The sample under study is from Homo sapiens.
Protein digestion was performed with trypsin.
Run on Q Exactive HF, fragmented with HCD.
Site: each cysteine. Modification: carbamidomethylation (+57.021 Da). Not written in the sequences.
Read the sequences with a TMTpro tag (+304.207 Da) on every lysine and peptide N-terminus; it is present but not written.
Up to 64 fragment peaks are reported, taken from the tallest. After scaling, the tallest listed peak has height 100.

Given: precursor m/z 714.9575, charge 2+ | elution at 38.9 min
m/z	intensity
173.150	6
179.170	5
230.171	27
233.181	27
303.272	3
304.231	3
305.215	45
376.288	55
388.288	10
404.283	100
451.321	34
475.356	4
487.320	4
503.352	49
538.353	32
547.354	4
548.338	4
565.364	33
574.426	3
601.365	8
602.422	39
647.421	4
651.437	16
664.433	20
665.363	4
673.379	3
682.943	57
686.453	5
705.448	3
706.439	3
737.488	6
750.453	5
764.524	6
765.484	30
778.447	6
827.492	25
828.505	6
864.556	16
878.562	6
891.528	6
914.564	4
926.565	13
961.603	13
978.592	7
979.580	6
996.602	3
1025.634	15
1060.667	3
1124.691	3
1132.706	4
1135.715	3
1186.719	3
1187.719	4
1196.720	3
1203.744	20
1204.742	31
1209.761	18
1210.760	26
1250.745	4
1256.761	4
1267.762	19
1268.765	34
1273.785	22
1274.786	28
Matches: {"VVVYVNK": 0.99}
Modified residues: only the fixed ones
Intensity explained: 50%
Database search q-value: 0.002
Precursor neutral mass: 1427.900 Da
Termini: one end was not made by the enzyme
Explained peaks: [(404.28, "b_1"), (376.29, "a_1"), (503.35, "b_2"), (305.22, "intact tag"), (602.42, "b_3"), (451.32, "y_1"), (565.36, "y_2"), (765.48, "b_4"), (827.49, "y_4"), (664.43, "y_3"), (864.56, "b_5"), (1025.63, "y_6"), (926.57, "y_5"), (978.59, "b_6"), (737.49, "a_4"), (475.36, "a_2"), (547.35, "y_2-18"), (548.34, "y_2-17"), (574.43, "a_3"), (706.44, "precursor-17^2+")]